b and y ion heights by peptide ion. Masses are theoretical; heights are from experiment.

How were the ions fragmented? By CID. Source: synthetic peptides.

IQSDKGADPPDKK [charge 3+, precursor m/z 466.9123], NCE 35
> 147.113 18.8 <y1>
> 195.621 1.7 <y3++>
> 242.150 21.1 <b2>
> 244.147 2.0 <y4++>
> 275.208 51.5 <y2>
> 292.674 75.8 <y5++>
> 315.166 1.8 <b6++>
> 329.182 3.2 <b3>
> 350.187 1.8 <y6++>
> 390.235 2.1 <y3>
> 408.198 25.3 <b8++>
> 444.209 11.1 <b4>
> 456.725 4.6 <b9++>
> 478.264 1.9 <y9++>
> 487.287 15.6 <y4>
> 535.777 3.0 <y10++>
> 562.765 62.4 <b11++>
> 572.304 11.6 <b5>
> 579.293 100.0 <y11++>
> 584.340 35.3 <y5>
> 626.812 17.2 <b12++>
> 643.323 11.2 <y12++>
> 699.367 2.2 <y6>
> 700.362 5.9 <b7>
> 815.389 65.9 <b8>

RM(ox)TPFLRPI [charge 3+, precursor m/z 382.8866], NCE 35
> 132.102 0.3 <y1>
> 193.132 0.1 <y3++>
> 203.099 3.7 <b3++>
> 229.155 14.0 <y2>
> 249.674 16.5 <y4++>
> 251.626 19.7 <b4++>
> 304.144 13.8 <b2>
> 323.208 1.3 <y5++>
> 325.160 17.2 <b5++>
> 371.734 30.7 <y6++>
> 385.256 4.6 <y3>
> 405.191 19.4 <b3>
> 422.258 1.8 <y7++>
> 459.753 6.4 <b7++>
> 495.776 0.1 <y8++>
> 498.340 100.0 <y4>
> 502.244 3.1 <b4>
> 508.279 1.3 <b8++>
> 645.408 12.7 <y5>
> 649.313 11.5 <b5>
> 742.461 3.6 <y6>
> 762.397 0.1 <b6>
> 843.509 0.1 <y7>

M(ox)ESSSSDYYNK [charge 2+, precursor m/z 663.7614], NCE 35
> 261.156 11.6 <y2>
> 277.085 35.6 <b2>
> 364.117 19.8 <b3>
> 395.174 0.1 <y6++>
> 424.219 28.2 <y3>
> 451.149 5.9 <b4>
> 482.206 0.2 <y8++>
> 525.722 1.7 <y9++>
> 538.181 3.7 <b5>
> 587.282 34.1 <y4>
> 590.244 1.1 <y10++>
> 625.213 2.1 <b6>
> 702.309 16.1 <y5>
> 740.240 14.1 <b7>
> 789.341 30.1 <y6>
> 876.373 39.4 <y7>
> 903.304 9.8 <b8>
> 963.405 69.6 <y8>
> 1050.438 100.0 <y9>
> 1066.367 9.4 <b9>
> 1179.480 5.1 <y10>
> 1180.410 9.4 <b10>

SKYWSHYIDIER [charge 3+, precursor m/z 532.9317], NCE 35
> 152.584 0.1 <y2++>
> 175.119 4.3 <y1>
> 190.102 0.1 <b3++>
> 209.126 0.2 <y3++>
> 216.134 6.9 <b2>
> 283.142 0.5 <b4++>
> 304.162 1.1 <y2>
> 323.182 0.7 <y5++>
> 379.198 3.9 <b3>
> 395.188 4.0 <b6++>
> 404.714 1.5 <y6++>
> 417.246 11.8 <y3>
> 473.243 5.5 <y7++>
> 476.719 7.5 <b7++>
> 516.759 9.6 <y8++>
> 532.273 0.1 <y4>
> 533.261 0.1 <b8++>
> 565.277 1.8 <b4>
> 590.775 4.9 <b9++>
> 609.799 9.8 <y9++>
> 645.357 16.9 <y5>
> 647.317 2.9 <b10++>
> 652.309 2.1 <b5>
> 691.330 100.0 <y10++>
> 711.838 7.7 <b11++>
> 755.378 1.1 <y11++>
> 789.368 4.7 <b6>
> 808.420 11.2 <y6>
> 945.479 1.4 <y7>
> 952.431 0.8 <b7>
> 1032.511 3.1 <y8>
> 1065.515 0.3 <b8>
> 1180.542 0.1 <b9>
> 1218.590 0.1 <y9>
> 1293.626 0.1 <b10>

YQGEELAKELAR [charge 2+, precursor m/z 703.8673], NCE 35
> 246.156 3.2 <y2>
> 292.129 16.9 <b2>
> 344.211 0.3 <y6++>
> 349.151 3.8 <b3>
> 359.240 12.7 <y3>
> 400.753 1.6 <y7++>
> 460.230 3.6 <b8++>
> 465.274 4.1 <y8++>
> 478.193 4.6 <b4>
> 488.283 27.4 <y4>
> 529.796 2.7 <y9++>
> 558.306 68.3 <y10++>
> 581.293 0.2 <b10++>
> 607.236 2.8 <b5>
> 616.378 29.3 <y5>
> 622.336 10.2 <y11++>
> 687.415 49.1 <y6>
> 720.320 2.1 <b6>
> 791.357 6.0 <b7>
> 800.499 32.1 <y7>
> 919.452 4.3 <b8>
> 929.541 37.0 <y8>
> 1048.495 9.6 <b9>
> 1058.584 9.1 <y9>
> 1115.605 100.0 <y10>
> 1161.579 4.6 <b10>
> 1232.616 6.9 <b11>
> 1243.664 0.4 <y11>

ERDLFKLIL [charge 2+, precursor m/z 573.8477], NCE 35
> 243.686 0.2 <y4++>
> 245.186 16.5 <y2>
> 286.151 3.0 <b2>
> 317.220 0.6 <y5++>
> 331.169 0.6 <b5++>
> 358.270 3.2 <y3>
> 373.762 0.6 <y6++>
> 395.216 5.1 <b6++>
> 401.178 5.2 <b3>
> 431.276 0.7 <y7++>
> 451.758 69.2 <b7++>
> 486.365 7.6 <y4>
> 508.300 100.0 <b8++>
> 509.326 43.7 <y8++>
> 514.262 6.6 <b4>
> 633.433 2.1 <y5>
> 661.330 24.5 <b5>
> 746.517 3.8 <y6>
> 789.425 42.0 <b6>
> 861.544 2.1 <y7>
> 902.509 33.1 <b7>
> 1015.594 1.9 <b8>
> 1017.646 0.1 <y8>

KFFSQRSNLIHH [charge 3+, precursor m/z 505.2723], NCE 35
> 147.071 0.1 <y2++>
> 156.077 9.5 <y1>
> 203.614 0.1 <y3++>
> 212.123 0.1 <b3++>
> 255.639 0.1 <b4++>
> 260.156 0.4 <y4++>
> 276.171 1.9 <b2>
> 293.136 1.3 <y2>
> 317.177 0.1 <y5++>
> 319.668 0.1 <b5++>
> 397.719 0.8 <b6++>
> 406.220 2.2 <y3>
> 423.239 0.4 <b3>
> 438.744 0.7 <y7++>
> 441.235 0.7 <b7++>
> 498.257 0.2 <b8++>
> 510.271 0.1 <b4>
> 519.304 0.6 <y4>
> 546.289 4.1 <y9++>
> 554.799 1.5 <b9++>
> 611.341 5.7 <b10++>
> 619.823 39.2 <y10++>
> 633.347 0.3 <y5>
> 638.330 0.2 <b5>
> 679.870 77.0 <b11++>
> 693.357 100.0 <y11++>
> 720.379 0.6 <y6>
> 794.431 0.2 <b6>
> 876.480 0.1 <y7>
> 881.463 0.3 <b7>
> 1004.538 0.1 <y8>
> 1091.570 0.2 <y9>
> 1108.590 0.3 <b9>
> 1221.674 1.7 <b10>